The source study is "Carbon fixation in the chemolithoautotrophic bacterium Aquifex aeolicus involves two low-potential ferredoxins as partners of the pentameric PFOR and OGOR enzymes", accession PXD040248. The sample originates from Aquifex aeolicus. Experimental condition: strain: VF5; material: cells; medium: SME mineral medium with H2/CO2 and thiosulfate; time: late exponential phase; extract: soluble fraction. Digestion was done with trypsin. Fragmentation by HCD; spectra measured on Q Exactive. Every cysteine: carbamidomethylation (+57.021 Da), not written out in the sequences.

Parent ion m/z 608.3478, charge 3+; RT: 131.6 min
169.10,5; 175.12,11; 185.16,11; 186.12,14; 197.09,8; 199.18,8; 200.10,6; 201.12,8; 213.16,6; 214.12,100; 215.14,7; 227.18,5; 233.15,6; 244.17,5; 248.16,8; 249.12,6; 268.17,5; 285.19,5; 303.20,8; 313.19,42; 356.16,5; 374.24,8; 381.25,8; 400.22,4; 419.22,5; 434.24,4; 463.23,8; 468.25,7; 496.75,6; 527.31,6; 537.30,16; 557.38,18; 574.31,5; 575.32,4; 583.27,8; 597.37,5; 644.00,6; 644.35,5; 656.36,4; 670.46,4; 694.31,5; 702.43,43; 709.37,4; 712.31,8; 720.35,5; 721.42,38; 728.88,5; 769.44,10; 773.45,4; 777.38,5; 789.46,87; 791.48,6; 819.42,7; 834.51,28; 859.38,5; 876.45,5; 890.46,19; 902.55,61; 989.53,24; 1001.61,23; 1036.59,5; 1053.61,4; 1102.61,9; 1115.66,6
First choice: LKEGLYDAVILAYAGVK (confidence 90%)
Mods: none
Elemental formula: C86H139N19O24
Mass error: -1.4 ppm
Explained intensity: 20%
Bonds covered: 7 of 16
Source protein: Porphobilinogen deaminase (hemC, O66621)
Location: 155-171
Organism: Aquifex aeolicus
Order not fixed by the main ion series: L1-D7, L11-A12, G15-K17
Ions assigned:
721.42  y7
834.51  y8
989.53  b9
890.46  b8
537.30  y5
1102.61  b10
303.20  y3
374.24  y4
819.42  b7
285.19  y3-H2O